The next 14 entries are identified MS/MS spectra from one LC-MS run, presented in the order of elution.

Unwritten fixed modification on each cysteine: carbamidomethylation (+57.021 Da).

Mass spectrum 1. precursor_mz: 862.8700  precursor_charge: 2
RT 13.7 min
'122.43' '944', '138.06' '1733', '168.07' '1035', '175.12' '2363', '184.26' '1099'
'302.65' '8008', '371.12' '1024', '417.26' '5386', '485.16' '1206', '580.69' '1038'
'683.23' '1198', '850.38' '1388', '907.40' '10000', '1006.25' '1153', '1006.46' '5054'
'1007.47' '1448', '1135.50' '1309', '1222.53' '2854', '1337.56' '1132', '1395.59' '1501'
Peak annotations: 175.12 y1 +R, 417.26 y4 +GGK, 850.38 y8, 907.40 y9 +G, 1006.46 y10 +V, 1135.50 y11 +E, 1222.53 y12 +S, 1337.56 y13 +D, 485.16 b6-NH3
Candidate: GGNTGDSEVGSCADGGKR as its M+1 isotope - 0.90
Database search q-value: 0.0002; Measured neutral mass: 1723.725 Da (M+1 peak)

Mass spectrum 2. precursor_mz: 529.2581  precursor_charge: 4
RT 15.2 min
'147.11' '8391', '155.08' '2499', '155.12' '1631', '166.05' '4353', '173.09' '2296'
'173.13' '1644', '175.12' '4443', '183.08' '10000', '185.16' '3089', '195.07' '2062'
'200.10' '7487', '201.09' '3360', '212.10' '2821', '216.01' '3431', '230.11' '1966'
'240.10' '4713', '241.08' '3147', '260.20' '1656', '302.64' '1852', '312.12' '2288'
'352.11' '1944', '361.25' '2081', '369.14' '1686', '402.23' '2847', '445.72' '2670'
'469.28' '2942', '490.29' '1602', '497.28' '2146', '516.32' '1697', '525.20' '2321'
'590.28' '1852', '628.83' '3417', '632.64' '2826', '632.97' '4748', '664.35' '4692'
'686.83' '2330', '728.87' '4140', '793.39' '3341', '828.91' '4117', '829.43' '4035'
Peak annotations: 147.11 y1 +K, 260.20 y2 +L, 361.25 y3 +T, 490.29 y4 +E, 628.83 y10²⁺, 664.35 y11²⁺ +A, 728.87 y12²⁺ +E, 793.39 y13²⁺ +E, 828.91 y14²⁺ +A, 200.10 b2 +AQ, 183.08 b2-NH3
Candidate: AQQEAEEASKREHEETLK as its M+1 isotope - 0.85 / AQQ(+0.98)EAEEASKREHEETLK - 0.10
A deamidated peptide is hard to tell from a heavier isotope of the unmodified one.
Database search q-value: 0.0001; Taxon: Echinococcus multilocularis; Measured neutral mass: 2113.003 Da (M+1 peak)

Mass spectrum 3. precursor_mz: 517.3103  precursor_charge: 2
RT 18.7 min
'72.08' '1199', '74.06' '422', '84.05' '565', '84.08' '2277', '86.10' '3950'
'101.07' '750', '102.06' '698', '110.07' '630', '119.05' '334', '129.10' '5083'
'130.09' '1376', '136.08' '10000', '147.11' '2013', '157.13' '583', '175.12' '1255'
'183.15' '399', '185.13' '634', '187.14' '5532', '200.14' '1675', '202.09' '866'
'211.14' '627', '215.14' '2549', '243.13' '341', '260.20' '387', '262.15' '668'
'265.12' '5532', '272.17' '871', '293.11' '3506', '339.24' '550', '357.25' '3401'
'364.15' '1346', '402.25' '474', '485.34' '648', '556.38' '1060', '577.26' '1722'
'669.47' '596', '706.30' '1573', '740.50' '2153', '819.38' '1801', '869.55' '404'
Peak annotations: 147.11 y1 +K, 260.20 y2 +L, 357.25 y3 +P, 485.34 y4 +K, 556.38 y5 +A, 669.47 y6 +L, 740.50 y7 +A, 869.55 y8 +E, 293.11 b2 +YE, 364.15 b3 +A, 129.10 y1-H2O, 130.09 y1-NH3, 339.24 y3-H2O, 265.12 a2, 157.13 int. AL-CO, 183.15 int. PL-CO, 185.13 int. AL, 200.14 int. AK, 211.14 int. PL, 84.05 imm(E-H2O), 84.08 imm(K-NH3), 86.10 imm(L/I), 102.06 imm(E), 136.08 imm(Y)
Candidate: YEALAKPLK as its M+1 isotope - 0.99
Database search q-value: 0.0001; Taxon: Echinococcus multilocularis; Measured neutral mass: 1032.606 Da (M+1 peak)

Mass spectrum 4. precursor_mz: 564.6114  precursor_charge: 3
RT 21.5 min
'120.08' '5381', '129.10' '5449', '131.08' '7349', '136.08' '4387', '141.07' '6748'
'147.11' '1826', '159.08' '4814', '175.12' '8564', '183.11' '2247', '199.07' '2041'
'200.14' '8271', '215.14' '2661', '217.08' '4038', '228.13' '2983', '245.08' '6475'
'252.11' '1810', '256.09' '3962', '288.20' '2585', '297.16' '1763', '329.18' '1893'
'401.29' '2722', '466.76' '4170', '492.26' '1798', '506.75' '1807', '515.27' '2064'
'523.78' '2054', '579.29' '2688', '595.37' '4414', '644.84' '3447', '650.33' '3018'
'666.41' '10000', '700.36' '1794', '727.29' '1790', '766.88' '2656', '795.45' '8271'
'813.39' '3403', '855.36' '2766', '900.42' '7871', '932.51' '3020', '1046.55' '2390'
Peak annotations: 175.12 y1 +R, 288.20 y2 +L, 401.29 y3 +L, 595.37 y5 +GH, 666.41 y6 +A, 795.45 y7 +E, 932.51 y8 +H, 466.76 y8²⁺, 1046.55 y9 +N, 523.78 y9²⁺, 644.84 y11²⁺ +LE, 766.88 y13²⁺ +DE, 159.08 b2 +GT, 515.27 y9-NH3²⁺, 579.29 y10-H2O²⁺, 700.36 y12-H2O²⁺, 141.07 b2-H2O, 256.09 b3-H2O, 131.08 a2, 199.07 int. TD-H2O, 217.08 int. TD, 245.08 int. DE, 252.11 int. NH
Candidate: GTDELENHEAGHLLR as its M+1 isotope - 0.99
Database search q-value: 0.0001; Taxon: Echinococcus multilocularis; Measured neutral mass: 1690.812 Da (M+1 peak)

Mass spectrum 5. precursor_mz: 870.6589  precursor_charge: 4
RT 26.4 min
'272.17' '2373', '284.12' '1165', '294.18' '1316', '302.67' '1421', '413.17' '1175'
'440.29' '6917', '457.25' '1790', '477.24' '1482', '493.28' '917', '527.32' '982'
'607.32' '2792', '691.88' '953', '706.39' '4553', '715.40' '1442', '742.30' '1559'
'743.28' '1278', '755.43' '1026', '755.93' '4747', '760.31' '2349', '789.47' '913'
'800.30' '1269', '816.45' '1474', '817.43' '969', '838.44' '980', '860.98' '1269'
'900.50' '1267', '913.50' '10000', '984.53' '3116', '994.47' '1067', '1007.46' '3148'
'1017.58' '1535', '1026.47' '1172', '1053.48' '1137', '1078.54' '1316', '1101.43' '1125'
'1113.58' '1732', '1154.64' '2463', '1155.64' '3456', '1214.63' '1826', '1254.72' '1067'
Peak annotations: 440.29 y4, 527.32 y5 +S, 715.40 y7 +TS, 816.45 y8 +T, 913.50 y9 +P, 457.25 y9²⁺, 984.53 y10 +A, 1113.58 y11 +E, 1214.63 y12 +T, 1007.46 y20²⁺, 760.31 b8, 1053.48 b11 +PPV, 284.12 b3-H2O, 742.30 b8-H2O, 743.28 b8-NH3, 294.18 int. PPV, 413.17 int. PEGE
Candidate: TAEGEGTNPPVAGANVPEGEGSNETEAPTTSSPPVK as its M+1 isotope - 0.85
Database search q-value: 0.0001; Taxon: Echinococcus multilocularis; Measured neutral mass: 3478.606 Da (M+1 peak)

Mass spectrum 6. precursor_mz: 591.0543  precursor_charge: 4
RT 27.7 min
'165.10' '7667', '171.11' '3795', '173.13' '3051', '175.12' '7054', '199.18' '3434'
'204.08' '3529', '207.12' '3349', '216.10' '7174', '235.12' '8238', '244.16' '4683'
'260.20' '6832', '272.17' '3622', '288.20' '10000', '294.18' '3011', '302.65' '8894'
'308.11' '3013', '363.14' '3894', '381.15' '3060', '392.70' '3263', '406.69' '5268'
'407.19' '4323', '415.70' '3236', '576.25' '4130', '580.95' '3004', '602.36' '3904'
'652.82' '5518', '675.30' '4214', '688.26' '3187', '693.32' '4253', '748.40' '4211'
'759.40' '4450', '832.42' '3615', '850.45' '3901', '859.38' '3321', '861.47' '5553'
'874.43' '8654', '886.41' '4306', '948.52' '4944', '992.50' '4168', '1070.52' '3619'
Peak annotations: 260.20 y2 +LK, 602.36 y5 +VGW, 832.42 y7 +DD, 1070.52 y9 +TH, 652.82 y11²⁺ +PH, 381.15 b3 +ENH, 693.32 b6 +VNV, 415.70 b7²⁺ +H, 363.14 b3-H2O, 576.25 b5-H2O, 406.69 b7-H2O²⁺, 407.19 b7-NH3²⁺, 216.10 a2
Candidate: ENHVNVHIIPHTHDDVGWLK as its M+1 isotope - 0.90
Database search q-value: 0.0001; Taxon: Echinococcus multilocularis; Measured neutral mass: 2360.188 Da (M+1 peak)

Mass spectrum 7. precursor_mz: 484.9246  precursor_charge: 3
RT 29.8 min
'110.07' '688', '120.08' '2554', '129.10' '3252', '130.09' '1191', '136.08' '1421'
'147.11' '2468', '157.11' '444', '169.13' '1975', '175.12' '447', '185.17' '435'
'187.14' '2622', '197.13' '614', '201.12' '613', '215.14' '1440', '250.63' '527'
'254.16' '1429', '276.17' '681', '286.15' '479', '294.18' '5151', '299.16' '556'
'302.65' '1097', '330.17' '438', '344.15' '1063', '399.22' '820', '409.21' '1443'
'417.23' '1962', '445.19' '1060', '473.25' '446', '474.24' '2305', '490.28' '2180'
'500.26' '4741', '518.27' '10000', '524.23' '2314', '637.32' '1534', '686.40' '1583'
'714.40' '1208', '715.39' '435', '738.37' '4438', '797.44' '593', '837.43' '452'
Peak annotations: 147.11 y1 +K, 294.18 y2 +F, 409.21 y3 +D, 524.23 y4 +D, 637.32 y5 +L, 738.37 y6 +T, 837.43 y7 +V, 254.16 b2 +RP, 417.23 b3 +Y, 518.27 b4 +T, 714.40 b6 +PV, 129.10 y1-H2O, 130.09 y1-NH3, 276.17 y2-H2O, 399.22 b3-H2O, 500.26 b4-H2O, 250.63 b4-H2O²⁺, 299.16 b5-H2O²⁺, 797.44 b7-H2O, 490.28 a4, 686.40 a6, 169.13 int. PV-CO, 187.14 int. TL-CO, 197.13 int. PV, 201.12 int. VT, 215.14 int. TL, 330.17 int. TLD, 344.15 int. LDD, 445.19 int. TLDD, 120.08 imm(F), 136.08 imm(Y)
Candidate: RPYTPVTLDDFK as its M+1 isotope - 0.99
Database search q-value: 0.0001; Taxon: Echinococcus multilocularis; Measured neutral mass: 1451.752 Da (M+1 peak)

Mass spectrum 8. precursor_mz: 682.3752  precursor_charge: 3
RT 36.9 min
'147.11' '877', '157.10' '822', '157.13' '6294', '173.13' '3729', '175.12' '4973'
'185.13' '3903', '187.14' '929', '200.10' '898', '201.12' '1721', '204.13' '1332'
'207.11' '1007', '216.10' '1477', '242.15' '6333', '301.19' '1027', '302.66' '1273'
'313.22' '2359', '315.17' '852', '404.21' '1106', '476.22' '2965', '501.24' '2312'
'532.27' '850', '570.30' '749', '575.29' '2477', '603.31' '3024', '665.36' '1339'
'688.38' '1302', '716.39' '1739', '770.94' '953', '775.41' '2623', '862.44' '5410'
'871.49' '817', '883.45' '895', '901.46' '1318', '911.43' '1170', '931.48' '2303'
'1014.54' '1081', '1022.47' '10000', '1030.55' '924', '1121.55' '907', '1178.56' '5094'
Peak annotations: 147.11 y1 +K, 204.13 y2 +G, 404.21 y4 +AE, 532.27 y5 +Q, 603.31 y6 +A, 716.39 y7 +L, 931.48 y9 +SQ, 1030.55 y10 +V, 901.46 b8, 1014.54 b9 +L, 315.17 y3-H2O, 883.45 b8-H2O
Candidate: LKSEEVNTLVSQLAQAEGK as its M+1 isotope - 0.90
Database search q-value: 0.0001; Taxon: Echinococcus multilocularis; Measured neutral mass: 2044.104 Da (M+1 peak)

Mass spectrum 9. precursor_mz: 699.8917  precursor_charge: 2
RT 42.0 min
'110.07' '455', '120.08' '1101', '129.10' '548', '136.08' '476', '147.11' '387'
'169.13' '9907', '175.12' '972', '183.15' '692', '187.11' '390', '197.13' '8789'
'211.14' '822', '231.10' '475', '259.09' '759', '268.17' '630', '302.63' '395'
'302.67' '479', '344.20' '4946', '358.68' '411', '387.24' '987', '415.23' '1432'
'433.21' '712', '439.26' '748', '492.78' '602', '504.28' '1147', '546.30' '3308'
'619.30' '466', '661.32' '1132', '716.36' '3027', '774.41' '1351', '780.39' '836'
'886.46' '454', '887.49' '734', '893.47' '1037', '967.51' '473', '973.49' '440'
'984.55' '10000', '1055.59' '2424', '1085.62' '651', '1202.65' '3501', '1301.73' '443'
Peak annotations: 175.12 y1 +R, 433.21 y4 +SNG, 546.30 y5 +L, 661.32 y6 +D, 774.41 y7 +L, 887.49 y8 +L, 984.55 y9 +P, 492.78 y9²⁺, 1055.59 y10 +A, 1202.65 y11 +F, 1301.73 y12 +V, 197.13 b2 +PV, 344.20 b3 +F, 415.23 b4 +A, 967.51 y9-NH3, 169.13 a2, 387.24 a4, 183.15 int. PL-CO, 211.14 int. PL, 439.26 int. PLLD, 120.08 imm(F)
Candidate: PVFAPLLDLSNGR - 0.99
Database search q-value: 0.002; Taxon: Echinococcus multilocularis; Measured neutral mass: 1397.769 Da

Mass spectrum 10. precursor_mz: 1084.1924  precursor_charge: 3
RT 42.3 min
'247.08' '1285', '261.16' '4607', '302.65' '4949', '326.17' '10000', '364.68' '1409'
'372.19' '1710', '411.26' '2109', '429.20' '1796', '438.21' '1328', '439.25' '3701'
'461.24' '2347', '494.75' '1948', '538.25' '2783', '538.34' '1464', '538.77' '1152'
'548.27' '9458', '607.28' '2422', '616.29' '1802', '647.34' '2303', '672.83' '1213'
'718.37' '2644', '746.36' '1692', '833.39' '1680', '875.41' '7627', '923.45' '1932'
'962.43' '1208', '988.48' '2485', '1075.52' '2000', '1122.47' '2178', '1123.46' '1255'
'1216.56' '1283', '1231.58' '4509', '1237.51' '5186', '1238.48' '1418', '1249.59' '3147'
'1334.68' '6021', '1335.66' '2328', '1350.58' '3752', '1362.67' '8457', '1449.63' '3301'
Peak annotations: 261.16 y2 +NK, 461.24 y4 +AE, 548.27 y5 +S, 647.34 y6 +V, 718.37 y7 +A, 833.39 y8 +D, 962.43 y9 +E, 1122.47 y10 +C, 1237.51 y11 +D, 1350.58 y12 +L, 1449.63 y13 +V, 746.36 b6, 875.41 b7 +E, 438.21 b7²⁺, 988.48 b8 +L, 494.75 b8²⁺, 1075.52 b9 +S, 1249.59 b11 +SS, 1362.67 b12 +I, 372.19 y3-H2O, 364.68 b6-H2O²⁺, 429.20 b7-H2O²⁺, 1231.58 b11-H2O, 616.29 b11-H2O²⁺, 672.83 b12-H2O²⁺, 1334.68 a12, 326.17 int. IPD, 439.25 int. IPDL
Candidate: RICNTTELSSSIPDLIVLDCEDAVSAENK as its M+1 isotope - 0.99
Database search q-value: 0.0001; Taxon: Echinococcus multilocularis; Measured neutral mass: 3249.555 Da (M+1 peak)

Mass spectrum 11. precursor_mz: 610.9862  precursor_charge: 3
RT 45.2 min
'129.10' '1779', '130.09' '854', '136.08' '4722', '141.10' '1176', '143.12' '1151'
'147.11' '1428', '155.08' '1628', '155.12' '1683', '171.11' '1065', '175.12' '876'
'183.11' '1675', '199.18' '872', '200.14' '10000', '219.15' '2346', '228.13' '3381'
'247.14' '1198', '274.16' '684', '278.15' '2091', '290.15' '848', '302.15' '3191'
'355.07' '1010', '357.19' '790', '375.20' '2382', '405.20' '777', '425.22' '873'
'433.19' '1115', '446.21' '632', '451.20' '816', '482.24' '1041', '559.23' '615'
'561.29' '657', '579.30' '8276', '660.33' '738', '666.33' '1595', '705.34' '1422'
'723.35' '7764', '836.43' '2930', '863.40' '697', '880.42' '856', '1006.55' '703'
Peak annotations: 147.11 y1 +K, 278.15 y2 +M, 425.22 y3 +F, 482.24 y4 +G, 579.30 y5 +P, 290.15 y5²⁺, 666.33 y6 +S, 723.35 y7 +G, 836.43 y8 +L, 1006.55 y10 +GL, 228.13 b2 +NI, 375.20 b3 +F, 660.33 b6 +VEG, 880.42 b8 +YG, 129.10 y1-H2O, 130.09 y1-NH3, 705.34 y7-H2O, 357.19 b3-H2O, 863.40 b8-NH3, 200.14 a2, 143.12 int. GL-CO, 155.08 int. PG, 171.11 int. GL, 219.15 int. FV-CO, 247.14 int. FV, 302.15 int. PGF, 433.19 int. PGFM, 136.08 imm(Y)
Candidate: NIFVEGYGLLGSPGFMK as its M+2 isotope - 0.99
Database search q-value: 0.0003; Taxon: Echinococcus multilocularis; Measured neutral mass: 1829.937 Da (M+2 peak)

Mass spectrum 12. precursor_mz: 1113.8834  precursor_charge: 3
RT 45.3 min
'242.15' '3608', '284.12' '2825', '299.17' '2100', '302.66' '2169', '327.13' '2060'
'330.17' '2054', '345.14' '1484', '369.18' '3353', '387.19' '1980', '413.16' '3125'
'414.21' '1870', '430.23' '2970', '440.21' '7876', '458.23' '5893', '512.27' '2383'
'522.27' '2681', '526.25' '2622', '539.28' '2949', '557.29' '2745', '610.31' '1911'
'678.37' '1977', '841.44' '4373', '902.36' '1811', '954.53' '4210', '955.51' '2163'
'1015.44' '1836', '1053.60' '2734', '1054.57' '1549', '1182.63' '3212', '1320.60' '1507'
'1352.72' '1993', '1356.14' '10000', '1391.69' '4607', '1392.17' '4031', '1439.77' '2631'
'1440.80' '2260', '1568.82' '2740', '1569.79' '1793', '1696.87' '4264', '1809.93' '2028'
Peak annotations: 522.27 y4, 678.37 y5 +R, 841.44 y6 +Y, 954.53 y7 +I, 1053.60 y8 +V, 1182.63 y9 +E, 1352.72 y11 +GI, 1439.77 y12 +S, 1568.82 y13 +E, 1696.87 y15 +GA, 1809.93 y16 +L, 1356.14 y24²⁺, 1391.69 y25²⁺ +A, 330.17 b3 +SEL, 387.19 b4 +G, 458.23 b5 +A, 557.29 b6 +V, 369.18 b4-H2O, 440.21 b5-H2O, 539.28 b6-H2O, 610.31 b7-H2O, 430.23 a5, 242.15 int. LGA, 284.12 int. PGE, 299.17 int. GAVA, 345.14 int. GAES, 526.25 int. PGEEL
Candidate: SELGAVAPGEELSCELGAESGIEVIYRPMFK as its M+1 isotope - 0.99
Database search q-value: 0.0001; Taxon: Echinococcus multilocularis; Measured neutral mass: 3338.628 Da (M+1 peak)

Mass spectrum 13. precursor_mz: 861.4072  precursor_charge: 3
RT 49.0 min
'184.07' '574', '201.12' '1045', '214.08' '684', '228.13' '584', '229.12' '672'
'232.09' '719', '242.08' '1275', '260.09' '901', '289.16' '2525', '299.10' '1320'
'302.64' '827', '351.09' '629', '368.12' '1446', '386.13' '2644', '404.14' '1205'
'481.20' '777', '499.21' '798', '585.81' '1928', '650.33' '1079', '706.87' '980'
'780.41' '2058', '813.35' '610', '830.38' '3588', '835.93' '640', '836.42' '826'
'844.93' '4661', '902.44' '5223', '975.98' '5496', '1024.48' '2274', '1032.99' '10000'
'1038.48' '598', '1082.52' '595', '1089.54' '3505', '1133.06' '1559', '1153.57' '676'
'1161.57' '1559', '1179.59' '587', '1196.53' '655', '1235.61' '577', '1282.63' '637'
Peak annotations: 289.16 y2 +NR, 830.38 y7, 585.81 y10²⁺ +ALR, 650.33 y11²⁺ +E, 706.87 y12²⁺ +L, 780.41 y13²⁺ +F, 844.93 y14²⁺ +E, 902.44 y15²⁺ +D, 975.98 y16²⁺ +F, 1032.99 y17²⁺ +N, 1089.54 y18²⁺ +I, 1133.06 y19²⁺ +S, 1161.57 y20²⁺ +G, 260.09 b3 +DGS, 404.14 b5 +GS, 1082.52 b20²⁺, 1282.63 y11-NH3, 835.93 y14-H2O²⁺, 836.42 y14-NH3²⁺, 1024.48 y17-NH3²⁺, 242.08 b3-H2O, 299.10 b4-H2O, 386.13 b5-H2O, 499.21 b6-H2O, 232.09 a3, 201.12 int. SI, 228.13 int. IN
Candidate: DGSGSINFDEFLEALRPPMSENR as its M+1 isotope - 0.99
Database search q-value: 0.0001; Taxon: Echinococcus multilocularis; Measured neutral mass: 2581.200 Da (M+1 peak)

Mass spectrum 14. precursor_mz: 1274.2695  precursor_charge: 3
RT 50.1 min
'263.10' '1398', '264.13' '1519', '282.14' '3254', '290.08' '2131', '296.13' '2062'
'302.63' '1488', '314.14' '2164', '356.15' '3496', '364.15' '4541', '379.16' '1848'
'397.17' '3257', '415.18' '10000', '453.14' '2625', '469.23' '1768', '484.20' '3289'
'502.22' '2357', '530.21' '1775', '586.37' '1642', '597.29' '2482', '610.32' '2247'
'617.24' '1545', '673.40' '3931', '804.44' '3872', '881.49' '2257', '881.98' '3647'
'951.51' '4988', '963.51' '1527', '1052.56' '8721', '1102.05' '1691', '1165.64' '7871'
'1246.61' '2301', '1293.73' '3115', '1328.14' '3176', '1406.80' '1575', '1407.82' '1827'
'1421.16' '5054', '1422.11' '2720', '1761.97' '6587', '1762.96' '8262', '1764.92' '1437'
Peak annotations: 586.37 y5, 673.40 y6 +S, 804.44 y7 +M, 951.51 y8 +F, 1052.56 y9 +T, 1165.64 y10 +L, 1293.73 y11 +K, 1406.80 y12 +L, 1761.97 y15 +PEE, 881.49 y15²⁺, 1102.05 y18²⁺ +YN(+0.98)Y, 1246.61 y20²⁺ +CE, 1328.14 y21²⁺ +Y, 1421.16 y22²⁺ +W, 364.15 b3 +TFD, 263.10 int. FD, 290.08 int. CE, 296.13 int. DPT-H2O, 314.14 int. DPT, 356.15 int. PEE, 415.18 int. DPTT, 453.14 int. YCE, 469.23 int. PEEL, 502.22 int. PTTDS, 1762.96 y15 13C
Candidate: TFDPTTDSIWYCEYN(+0.98)YPEELKLTFMSANLLR as its M+2 isotope - 0.90
Taxon: Echinococcus multilocularis; Measured neutral mass: 3819.787 Da (M+2 peak)

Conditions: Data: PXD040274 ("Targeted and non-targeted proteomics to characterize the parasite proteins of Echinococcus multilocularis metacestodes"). Source species: Echinococcus multilocularis. Recorded for this sample: material: metacestode vesicle tissue; method: nanoLC C18, Q Exactive, data-dependent label-free. Enzyme: trypsin. Fragmented by HCD.